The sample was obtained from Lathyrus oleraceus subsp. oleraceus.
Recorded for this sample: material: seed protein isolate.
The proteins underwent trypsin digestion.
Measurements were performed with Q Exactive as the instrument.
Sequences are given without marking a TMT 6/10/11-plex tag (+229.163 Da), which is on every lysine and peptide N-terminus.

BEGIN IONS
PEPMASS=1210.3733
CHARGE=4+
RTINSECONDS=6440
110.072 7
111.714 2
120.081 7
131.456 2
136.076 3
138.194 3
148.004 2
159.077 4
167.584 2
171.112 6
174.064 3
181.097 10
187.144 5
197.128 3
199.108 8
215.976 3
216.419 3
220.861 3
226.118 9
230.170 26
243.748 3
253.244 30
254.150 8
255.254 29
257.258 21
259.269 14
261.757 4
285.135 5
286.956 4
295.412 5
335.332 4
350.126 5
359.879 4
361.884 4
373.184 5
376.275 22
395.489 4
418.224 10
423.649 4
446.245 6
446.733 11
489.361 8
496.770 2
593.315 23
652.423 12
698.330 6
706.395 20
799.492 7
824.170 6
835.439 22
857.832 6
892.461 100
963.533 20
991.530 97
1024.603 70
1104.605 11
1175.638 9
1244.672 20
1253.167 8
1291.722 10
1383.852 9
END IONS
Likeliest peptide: DTFLEGVLASLPTLGAGESAFNIHFEWDHEMGIPGAFYIK (strong, 90%)
Theoretical neutral mass: 4837.4508 Da | Precursor mass error: +2.8 ppm | Cleavages seen: 12 of 39 | Stretches of unproven order: D1-T2, A9-I33, P34-A36
Annotated peaks: 110.072 imm H, 120.081 imm F, 136.076 imm Y, 159.077 internal-AS, 171.112 internal-LG, 181.097 internal-PT-H2O, 199.108 internal-PT, 226.118 internal-PGA, 230.170 whole tag, 285.135 internal-HF, 373.184 internal-PGAF, 376.275 y1, 446.245 b2, 489.361 y2, 593.315 b3, 652.423 y3, 706.395 b4, 799.492 y4, 835.439 b5, 892.461 b6, 963.533 a7, 991.530 b7, 1024.603 y7, 1104.605 b8, 1244.672 b10-H2O